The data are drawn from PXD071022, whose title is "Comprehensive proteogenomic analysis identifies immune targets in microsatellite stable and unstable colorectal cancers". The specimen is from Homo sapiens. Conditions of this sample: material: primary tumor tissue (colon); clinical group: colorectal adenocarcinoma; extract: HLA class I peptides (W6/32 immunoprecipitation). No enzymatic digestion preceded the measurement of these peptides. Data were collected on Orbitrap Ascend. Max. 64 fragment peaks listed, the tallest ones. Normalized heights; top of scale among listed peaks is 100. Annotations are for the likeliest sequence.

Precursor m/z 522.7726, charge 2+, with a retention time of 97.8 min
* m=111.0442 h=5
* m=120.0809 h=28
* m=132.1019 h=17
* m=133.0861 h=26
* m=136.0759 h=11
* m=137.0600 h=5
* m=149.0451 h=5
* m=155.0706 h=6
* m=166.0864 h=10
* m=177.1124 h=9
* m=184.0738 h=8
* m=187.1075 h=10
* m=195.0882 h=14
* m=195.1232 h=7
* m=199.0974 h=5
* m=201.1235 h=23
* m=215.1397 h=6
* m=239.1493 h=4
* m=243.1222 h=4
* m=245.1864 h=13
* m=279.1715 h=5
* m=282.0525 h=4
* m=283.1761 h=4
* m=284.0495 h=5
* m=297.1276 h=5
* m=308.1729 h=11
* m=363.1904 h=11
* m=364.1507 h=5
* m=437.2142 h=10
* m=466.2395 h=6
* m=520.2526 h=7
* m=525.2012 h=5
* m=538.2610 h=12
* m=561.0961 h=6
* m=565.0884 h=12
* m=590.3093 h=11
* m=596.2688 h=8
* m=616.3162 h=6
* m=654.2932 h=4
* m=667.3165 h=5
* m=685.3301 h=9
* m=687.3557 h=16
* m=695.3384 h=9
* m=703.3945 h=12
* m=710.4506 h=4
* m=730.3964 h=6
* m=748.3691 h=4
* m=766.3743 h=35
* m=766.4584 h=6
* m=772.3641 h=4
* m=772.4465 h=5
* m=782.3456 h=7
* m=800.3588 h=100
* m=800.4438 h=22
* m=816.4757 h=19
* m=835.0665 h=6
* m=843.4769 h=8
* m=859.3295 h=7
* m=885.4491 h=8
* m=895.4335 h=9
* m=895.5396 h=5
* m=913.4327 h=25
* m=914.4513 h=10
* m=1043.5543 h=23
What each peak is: imm. F = 120.0809, y1 = 132.1019, b2 = 195.0882, y2 = 245.1864, b3 = 308.1729, internal TFD = 364.1507, b4 = 437.2142, b5-H2O = 520.2526, b5 = 538.2610, b6-H2O = 667.3165, b6 = 685.3301, a7 = 772.3641, b7-H2O = 782.3456, b7 = 800.3588, a8 = 885.4491, b8-H2O = 895.4335, b8 = 913.4327
Hits: {"GHIETFDLL": "99%"}
Monoisotopic mass: 1043.5288 Da
Mass error: +1.8 ppm
Bonds covered: 7 of 8
From protein: Son of sevenless homolog 1 (SOS1, Q07889)
Order not fixed by the main ion series: G1-H2